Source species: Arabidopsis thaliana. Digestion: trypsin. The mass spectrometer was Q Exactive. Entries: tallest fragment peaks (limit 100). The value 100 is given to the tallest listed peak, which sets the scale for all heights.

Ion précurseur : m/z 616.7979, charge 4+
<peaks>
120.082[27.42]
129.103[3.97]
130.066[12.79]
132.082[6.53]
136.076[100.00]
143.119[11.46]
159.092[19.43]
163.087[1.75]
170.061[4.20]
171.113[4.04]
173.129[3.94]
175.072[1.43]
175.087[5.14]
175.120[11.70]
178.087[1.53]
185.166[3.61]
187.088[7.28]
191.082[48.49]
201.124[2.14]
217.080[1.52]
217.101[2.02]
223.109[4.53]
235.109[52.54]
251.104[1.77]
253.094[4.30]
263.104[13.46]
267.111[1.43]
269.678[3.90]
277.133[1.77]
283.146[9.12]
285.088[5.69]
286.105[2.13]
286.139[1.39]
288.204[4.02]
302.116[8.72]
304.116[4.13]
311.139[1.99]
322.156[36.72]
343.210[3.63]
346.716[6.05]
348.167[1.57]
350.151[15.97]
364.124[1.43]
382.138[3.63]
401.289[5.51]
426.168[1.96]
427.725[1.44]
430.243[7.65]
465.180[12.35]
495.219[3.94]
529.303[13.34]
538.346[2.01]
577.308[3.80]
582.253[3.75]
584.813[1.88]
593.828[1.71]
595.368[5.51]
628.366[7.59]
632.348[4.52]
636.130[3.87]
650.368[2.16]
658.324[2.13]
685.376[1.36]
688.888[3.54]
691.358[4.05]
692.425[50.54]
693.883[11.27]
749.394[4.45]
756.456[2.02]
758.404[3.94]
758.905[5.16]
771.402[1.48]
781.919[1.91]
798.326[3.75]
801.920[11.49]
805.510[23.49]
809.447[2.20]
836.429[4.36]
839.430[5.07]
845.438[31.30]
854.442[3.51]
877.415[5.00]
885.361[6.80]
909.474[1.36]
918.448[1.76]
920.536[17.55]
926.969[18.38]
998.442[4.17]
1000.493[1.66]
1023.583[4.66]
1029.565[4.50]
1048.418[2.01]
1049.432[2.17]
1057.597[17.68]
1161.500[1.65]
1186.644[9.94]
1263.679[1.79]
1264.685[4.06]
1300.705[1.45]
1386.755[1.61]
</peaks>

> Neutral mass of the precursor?
2463.162 Da, the result of (m/z minus 1.00728) times 4.

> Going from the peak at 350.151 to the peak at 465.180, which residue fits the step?
A residue mass of 115.027, that of aspartate (D), matches the observed gap of 115.029.

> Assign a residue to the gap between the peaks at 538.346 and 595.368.
The observed gap, 57.022, agrees with the residue mass of glycine (G), 57.021.

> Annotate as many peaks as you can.
175.12	y1
288.20	y2
401.29	y3
538.35	y4
269.68	y4²⁺
595.37	y5
692.43	y6
346.72	y6²⁺
805.51	y7
920.54	y8
1057.60	y9
529.30	y9²⁺
1186.64	y10
593.83	y10²⁺
650.37	y11²⁺
1386.76	y12
693.88	y12²⁺
758.40	y13²⁺
801.92	y14²⁺
845.44	y15²⁺
926.97	y16²⁺
350.15	b2
465.18	b3
584.81	y10-H2O²⁺
685.38	y12-NH3²⁺
749.39	y13-H2O²⁺
836.43	y15-H2O²⁺
918.45	y16-NH3²⁺
322.16	a2
173.13	int(SL-CO)
175.07	int(SS)
201.12	int(SL)
223.11	int(YS-CO)
235.11	int(DF-CO)
251.10	int(YS)
253.09	int(HD)
263.10	int(DF)
267.11	int(EH)
283.15	int(FY-CO)
286.11	int(SSE-H2O)
302.12	int(WD)
304.12	int(SSE)
311.14	int(FY)
382.14	int(EHD)
426.17	int(DFY)
495.22	int(LEHD)
120.08	imm. F
136.08	imm. Y
159.09	imm. W
758.91	y13²⁺ isotope

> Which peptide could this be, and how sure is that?
YWDFYSSESLEHDLPGHLLR
Estimated confidence: secure, 99%
Other candidates: n/a